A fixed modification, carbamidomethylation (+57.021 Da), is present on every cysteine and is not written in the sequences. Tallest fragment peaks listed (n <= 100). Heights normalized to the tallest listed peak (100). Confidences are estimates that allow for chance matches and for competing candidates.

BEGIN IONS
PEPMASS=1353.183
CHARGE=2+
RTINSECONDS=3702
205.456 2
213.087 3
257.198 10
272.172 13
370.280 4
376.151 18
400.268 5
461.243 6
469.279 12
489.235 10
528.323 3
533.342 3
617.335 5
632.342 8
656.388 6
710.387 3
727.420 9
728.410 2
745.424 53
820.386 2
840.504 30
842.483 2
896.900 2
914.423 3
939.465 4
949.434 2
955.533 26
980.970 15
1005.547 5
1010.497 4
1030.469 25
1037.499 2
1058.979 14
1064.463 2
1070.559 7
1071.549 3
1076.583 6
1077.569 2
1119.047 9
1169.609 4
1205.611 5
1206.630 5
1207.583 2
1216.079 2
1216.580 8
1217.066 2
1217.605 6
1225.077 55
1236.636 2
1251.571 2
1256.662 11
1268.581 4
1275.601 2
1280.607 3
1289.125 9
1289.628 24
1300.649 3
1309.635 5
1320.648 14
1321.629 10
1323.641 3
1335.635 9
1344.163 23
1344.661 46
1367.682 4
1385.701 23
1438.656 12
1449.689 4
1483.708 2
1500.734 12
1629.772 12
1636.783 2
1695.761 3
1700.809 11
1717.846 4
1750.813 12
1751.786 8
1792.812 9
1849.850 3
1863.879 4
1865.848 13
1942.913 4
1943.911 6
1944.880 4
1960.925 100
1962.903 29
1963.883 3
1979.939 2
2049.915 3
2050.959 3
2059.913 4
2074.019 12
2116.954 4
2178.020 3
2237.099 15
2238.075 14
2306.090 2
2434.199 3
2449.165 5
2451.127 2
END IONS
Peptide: KKPDYLPYAEDESVDDLAQQKPR
Chance of being right: 99%
Molecular formula: C119H185N31O41 | Calculated monoisotopic mass: 2704.3344 Da | Matched intensity: 74% | Bonds covered: 19 of 22 | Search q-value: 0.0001 | Source protein: U4/U6.U5 tri-snRNP-associated protein 1 (SART1, O43290) | Protein positions: 309-331 | Protein's organism: Homo sapiens | Observed mass: 2704.351 Da
Peak identities: PD internal at 213.087, b(2) at 257.198, y(2) at 272.172, PDY internal at 376.151, y(3) at 400.268, b(4) at 469.279, PDYL internal at 489.235, y(4) at 528.323, b(5) at 632.342, y(5) at 656.388, y(6)-NH3 at 710.387, y(6) at 727.420, b(6)-NH3 at 728.410, b(6) at 745.424, y(7) at 840.504, b(7) at 842.483, y(8) at 955.533, y(17)++ at 980.970, b(8) at 1005.547, y(18)++ at 1037.499, y(9) at 1070.559, b(9) at 1076.583, y(19)++ at 1119.047, b(10) at 1205.611, y(21)-H2O++ at 1216.079, y(21)-NH3++ at 1216.580, b(21)++ at 1217.605, y(21)++ at 1225.077, y(11) at 1256.662, y(22)-NH3++ at 1280.607, y(22)++ at 1289.125, y(22)++ iso1 at 1289.628, b(11) at 1320.648, precursor-H2O++ at 1344.163, precursor-NH3++ at 1344.661, y(12)-H2O at 1367.682, y(12) at 1385.701, b(12) at 1449.689, y(13)-NH3 at 1483.708, y(13) at 1500.734, y(14) at 1629.772, y(15) at 1700.809, b(15) at 1750.813, y(16) at 1863.879, b(16) at 1865.848, y(17)-H2O at 1942.913, y(17)-NH3 at 1943.911, y(17) at 1960.925, y(18) at 2074.019, b(19) at 2178.020, y(19) at 2237.099, b(20) at 2306.090, b(21) at 2434.199, y(21) at 2449.165

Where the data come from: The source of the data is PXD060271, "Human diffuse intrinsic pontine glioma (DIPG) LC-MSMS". The sample is from Homo sapiens. Recorded for this sample: material: cells; extract: anti-Flag immunoprecipitation. Peptides were generated by digestion with trypsin. The mass spectrometer used was Q Exactive HF, with HCD as the fragmentation method.